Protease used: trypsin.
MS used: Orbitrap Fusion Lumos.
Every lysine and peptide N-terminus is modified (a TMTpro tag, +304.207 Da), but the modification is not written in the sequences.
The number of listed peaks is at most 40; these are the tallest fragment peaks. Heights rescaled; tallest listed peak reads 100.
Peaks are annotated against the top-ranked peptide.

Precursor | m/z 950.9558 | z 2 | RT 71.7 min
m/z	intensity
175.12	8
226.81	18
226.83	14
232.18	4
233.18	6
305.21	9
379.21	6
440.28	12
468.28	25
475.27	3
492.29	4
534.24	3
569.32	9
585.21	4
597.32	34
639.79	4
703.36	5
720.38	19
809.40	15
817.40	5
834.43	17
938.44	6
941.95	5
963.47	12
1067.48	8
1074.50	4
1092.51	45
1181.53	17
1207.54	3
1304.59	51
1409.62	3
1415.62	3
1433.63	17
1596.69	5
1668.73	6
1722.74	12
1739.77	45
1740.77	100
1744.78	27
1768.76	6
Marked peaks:
175.12,y1 +R
379.21,y3 +GF
492.29,y4 +L
720.38,y6 +PM
834.43,y7 +N
963.47,y8 +E
1092.51,y9 +E
1207.54,y10 +D
1304.59,y11 +P
1433.63,y12 +E
468.28,b1 +Y
597.32,b2 +E
809.40,b4 +PD
938.44,b5 +E
1067.48,b6 +E
1181.53,b7 +N
1409.62,b9 +PM
475.27,y4-NH3
703.36,y6-NH3
817.40,y7-NH3
1074.50,y9-H2O
1415.62,y12-H2O
440.28,a1
569.32,a2
941.95,parent-H2O++
585.21,int PDEEN
305.21,tag ion
Sequence: YEPDEENPMLGFR (confidence 0.99)
Modified residues: only the fixed ones | Formula: C78[13C]7H126N18[15N]2O27S | Theoretical neutral mass: 1899.8998 Da | Intensity explained: 58% | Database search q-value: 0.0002